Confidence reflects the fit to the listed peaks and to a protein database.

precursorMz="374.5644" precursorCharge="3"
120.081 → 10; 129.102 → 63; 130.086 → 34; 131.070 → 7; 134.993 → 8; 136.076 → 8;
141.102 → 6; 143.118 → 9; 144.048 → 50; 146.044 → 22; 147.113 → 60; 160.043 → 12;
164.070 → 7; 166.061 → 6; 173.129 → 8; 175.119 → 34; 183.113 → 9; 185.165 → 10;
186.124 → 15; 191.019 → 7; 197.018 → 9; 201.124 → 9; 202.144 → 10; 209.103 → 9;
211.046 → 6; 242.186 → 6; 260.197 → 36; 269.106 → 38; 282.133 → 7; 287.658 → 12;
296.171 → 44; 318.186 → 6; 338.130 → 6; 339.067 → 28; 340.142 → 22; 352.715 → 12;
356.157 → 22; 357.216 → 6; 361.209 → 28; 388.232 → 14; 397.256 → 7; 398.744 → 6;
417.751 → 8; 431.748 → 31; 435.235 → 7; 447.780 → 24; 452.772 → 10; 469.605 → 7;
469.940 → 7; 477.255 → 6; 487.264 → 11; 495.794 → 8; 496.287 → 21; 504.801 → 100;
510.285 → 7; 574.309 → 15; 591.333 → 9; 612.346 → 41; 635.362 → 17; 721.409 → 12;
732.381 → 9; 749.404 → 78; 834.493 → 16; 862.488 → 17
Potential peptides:
1. INVRIEHIK	very strong, 99%
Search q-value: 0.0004
Protein match: Large ribosomal subunit protein eL21 (Rpl21, O09167)
Observed mass: 1120.671 Da
Order taken from the database: V3-E6
Peak identities: y1-H2O (129.102), y1-NH3 (130.086), y1 (147.113), y2-H2O (242.186), y2 (260.197), y3 (397.256), b7^2 (431.748), y7^2 (447.780), y8-H2O^2 (495.794), y8-NH3^2 (496.287), y8^2 (504.801), a7 (834.493), b7 (862.488)

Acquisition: Organism: Mus musculus. Sample details: material: testis lysate; treatment: immunoprecipitation with anti-SMG6. Protein cleavage by trypsin. The instrument was LTQ Orbitrap Elite, and the fragmentation method was HCD.